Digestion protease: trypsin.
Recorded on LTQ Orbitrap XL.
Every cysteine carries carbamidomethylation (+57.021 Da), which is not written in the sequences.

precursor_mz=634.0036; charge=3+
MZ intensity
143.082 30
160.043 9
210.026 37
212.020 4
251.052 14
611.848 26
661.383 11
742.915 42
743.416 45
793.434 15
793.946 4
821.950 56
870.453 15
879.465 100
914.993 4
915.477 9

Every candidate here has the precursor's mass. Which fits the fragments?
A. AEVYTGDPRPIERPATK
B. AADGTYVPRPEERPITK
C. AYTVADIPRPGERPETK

(B)

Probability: 90%
Matched peaks: [(143.082, "b2"), (611.848, "y10^2"), (661.383, "y11^2"), (742.915, "y12^2"), (743.416, "y12^2+i"), (793.434, "y13^2"), (821.950, "y14^2"), (870.453, "y15-H2O^2"), (879.465, "y15^2")]